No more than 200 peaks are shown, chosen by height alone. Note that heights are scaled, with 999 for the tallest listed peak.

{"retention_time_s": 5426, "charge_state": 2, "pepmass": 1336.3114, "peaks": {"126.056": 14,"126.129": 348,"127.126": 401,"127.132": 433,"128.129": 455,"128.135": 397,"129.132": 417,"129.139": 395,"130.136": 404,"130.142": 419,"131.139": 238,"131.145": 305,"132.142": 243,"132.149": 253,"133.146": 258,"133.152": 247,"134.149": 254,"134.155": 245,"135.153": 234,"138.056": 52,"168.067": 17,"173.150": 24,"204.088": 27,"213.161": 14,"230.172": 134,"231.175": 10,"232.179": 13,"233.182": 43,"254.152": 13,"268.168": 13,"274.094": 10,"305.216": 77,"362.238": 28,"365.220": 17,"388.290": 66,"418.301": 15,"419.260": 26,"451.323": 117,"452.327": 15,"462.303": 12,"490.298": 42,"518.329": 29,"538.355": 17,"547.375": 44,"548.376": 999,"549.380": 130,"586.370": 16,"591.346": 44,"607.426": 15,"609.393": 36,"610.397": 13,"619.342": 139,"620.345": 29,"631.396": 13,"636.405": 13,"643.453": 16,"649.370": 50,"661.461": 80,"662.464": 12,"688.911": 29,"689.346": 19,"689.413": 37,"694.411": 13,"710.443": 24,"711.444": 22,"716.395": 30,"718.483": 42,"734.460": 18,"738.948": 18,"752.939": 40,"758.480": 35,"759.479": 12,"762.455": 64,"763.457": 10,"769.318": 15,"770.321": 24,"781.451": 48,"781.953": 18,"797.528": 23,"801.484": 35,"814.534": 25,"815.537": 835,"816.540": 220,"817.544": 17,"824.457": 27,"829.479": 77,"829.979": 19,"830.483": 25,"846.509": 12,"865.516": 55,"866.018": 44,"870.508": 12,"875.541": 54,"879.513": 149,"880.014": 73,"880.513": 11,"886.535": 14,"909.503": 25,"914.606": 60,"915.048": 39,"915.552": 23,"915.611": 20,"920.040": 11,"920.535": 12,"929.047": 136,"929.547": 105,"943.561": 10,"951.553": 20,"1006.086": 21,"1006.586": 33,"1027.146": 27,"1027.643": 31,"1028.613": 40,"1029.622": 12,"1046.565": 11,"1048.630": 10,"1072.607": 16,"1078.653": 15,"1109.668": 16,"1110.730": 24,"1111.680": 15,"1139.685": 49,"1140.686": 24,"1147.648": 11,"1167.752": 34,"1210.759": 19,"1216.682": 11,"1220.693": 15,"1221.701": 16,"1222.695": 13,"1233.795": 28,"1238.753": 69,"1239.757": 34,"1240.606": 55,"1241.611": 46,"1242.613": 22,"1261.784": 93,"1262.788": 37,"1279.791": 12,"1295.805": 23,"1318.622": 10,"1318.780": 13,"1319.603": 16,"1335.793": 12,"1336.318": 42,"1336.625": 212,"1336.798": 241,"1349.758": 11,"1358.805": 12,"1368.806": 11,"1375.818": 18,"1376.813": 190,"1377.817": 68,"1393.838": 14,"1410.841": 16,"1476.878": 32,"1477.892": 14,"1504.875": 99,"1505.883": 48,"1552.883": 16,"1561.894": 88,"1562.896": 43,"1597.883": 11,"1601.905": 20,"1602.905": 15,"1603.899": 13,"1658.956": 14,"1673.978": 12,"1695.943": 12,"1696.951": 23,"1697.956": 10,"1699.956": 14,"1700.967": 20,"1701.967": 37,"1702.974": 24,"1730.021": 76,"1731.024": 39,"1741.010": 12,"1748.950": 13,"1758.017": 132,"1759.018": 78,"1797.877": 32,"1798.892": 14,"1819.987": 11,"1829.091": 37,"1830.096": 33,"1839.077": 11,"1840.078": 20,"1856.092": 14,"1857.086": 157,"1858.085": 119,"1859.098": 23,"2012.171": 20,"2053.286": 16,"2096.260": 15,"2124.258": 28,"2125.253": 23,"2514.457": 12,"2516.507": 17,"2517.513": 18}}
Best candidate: (tmtpro)-GQEPLK(tmtpro)DQGPVVPGLPK(tmtpro)
Confidence: 99%
Formula: C103[13C]21H206N24[15N]6O33
Monoisotopic mass: 2670.5890 Da
Error: +7.2 ppm
Backbone bonds with an ion: 16 of 16
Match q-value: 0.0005
Taxon: Mus musculus
Order taken from the database: none
Assignments: 451.323 y(1); 548.376 y(2); 661.461 y(3); 718.483 y(4); 815.537 y(5); 914.606 y(6); 1110.730 y(8); 1167.752 y(9); 1295.805 y(10); 1410.841 y(11); 2053.286 y(14); 1027.146 y(14)^2+; 362.238 b(1); 490.298 b(2); 619.342 b(3); 716.395 b(4); 829.479 b(5); 1261.784 b(6); 1376.813 b(7); 1504.875 b(8); 752.939 b(8)^2+; 1561.894 b(9); 781.451 b(9)^2+; 1658.956 b(10); 1758.017 b(11); 879.513 b(11)^2+; 1857.086 b(12); 929.047 b(12)^2+; 1006.086 b(14)^2+; 2124.258 b(15); 643.453 y(3)-H2O; 1358.805 b(7)-H2O; 870.508 b(11)-H2O^2+; 1839.077 b(12)-H2O; 920.040 b(12)-H2O^2+; 462.303 a(2); 591.346 a(3); 801.484 a(5); 1233.795 a(6); 1476.878 a(8); 1730.021 a(11); 1829.091 a(12); 2096.260 a(15); 1336.318 precursor^2+; 254.152 internal GPV; 268.168 internal PGL; 365.220 internal PGLP; 758.480 internal PLK(tmtpro)D; 886.535 internal PLK(tmtpro)DQ; 943.561 internal PLK(tmtpro)DQG; 305.216 cleaved tag; 126.129 reporter; 127.126 reporter; 127.132 reporter; 128.129 reporter; 128.135 reporter; 129.132 reporter; 129.139 reporter; 130.136 reporter; 130.142 reporter; 131.139 reporter; 131.145 reporter; 132.142 reporter; 132.149 reporter; 133.146 reporter; 133.152 reporter; 134.149 reporter; 134.155 reporter; 135.153 reporter; 452.327 y(1) isotope; 549.380 y(2) isotope; 620.345 b(3) isotope; 662.464 y(3) isotope; 759.479 internal PLK(tmtpro)D isotope; 781.953 b(9)^2+ isotope; 816.540 y(5) isotope; 817.544 y(5) 2nd isotope; 830.483 b(5) isotope; 880.014 b(11)^2+ isotope; 880.513 b(11)^2+ 2nd isotope; 915.611 y(6) isotope; 920.535 b(12)-H2O^2+ isotope; 929.547 b(12)^2+ isotope; 1006.586 b(14)^2+ isotope; 1027.643 y(14)^2+ isotope; 1262.788 b(6) isotope; 1377.817 b(7) isotope; 1477.892 a(8) isotope; 1505.883 b(8) isotope; 1562.896 b(9) isotope; 1731.024 a(11) isotope; 1759.018 b(11) isotope; 1830.096 a(12) isotope; 1840.078 b(12)-H2O isotope; 1858.085 b(12) isotope; 1859.098 b(12) 2nd isotope; 2125.253 b(15) isotope

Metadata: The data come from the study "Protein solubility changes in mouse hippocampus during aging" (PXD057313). The sample analysed here came from Mus musculus. Hippocampal tissue fractions run on short gels, in-gel trypsin digestion, TMT18-plex labelling, pooled, basic pH RP fractionation, nano C18 90 min gradient LC-MS/MS on Orbitrap Exploris 480, data-dependent HCD. Sample details: run type: fraction series; material: hippocampus; fraction: 6. The protease used was trypsin. The peptide ions were fragmented by HCD; the mass spectrometer was Orbitrap Exploris 480.